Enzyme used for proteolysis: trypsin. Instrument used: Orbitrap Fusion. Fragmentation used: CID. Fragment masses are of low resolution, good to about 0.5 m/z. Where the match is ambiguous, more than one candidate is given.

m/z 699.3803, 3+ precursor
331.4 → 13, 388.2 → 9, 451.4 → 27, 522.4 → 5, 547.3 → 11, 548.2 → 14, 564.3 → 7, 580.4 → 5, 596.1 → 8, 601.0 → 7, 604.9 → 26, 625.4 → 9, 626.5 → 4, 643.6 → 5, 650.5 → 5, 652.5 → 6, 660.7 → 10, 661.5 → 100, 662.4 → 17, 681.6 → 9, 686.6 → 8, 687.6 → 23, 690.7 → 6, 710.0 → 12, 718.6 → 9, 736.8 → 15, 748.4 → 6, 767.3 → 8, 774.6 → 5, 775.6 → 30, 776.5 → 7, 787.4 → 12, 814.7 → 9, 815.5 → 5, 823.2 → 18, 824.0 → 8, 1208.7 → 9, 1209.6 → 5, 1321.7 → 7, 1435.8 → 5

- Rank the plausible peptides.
  1. [TMTpro]-AGDISC[Carbamidomethyl]NADINPLK[TMTpro] - very high

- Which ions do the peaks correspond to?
  y3++ or b4++ 331.4
y4++ 388.2
y1 451.4
b8++ 547.3
y2 564.3
b9-H2O++ 596.1
b9++ 604.9
b10-H2O++ 652.5
y10++ or b11++ 718.6
b5 748.4
b12++ 767.3
y4 775.6
y4 isotope 776.5
b13-H2O++ 814.7
b9 1208.7
b9 isotope 1209.6
b10 1321.7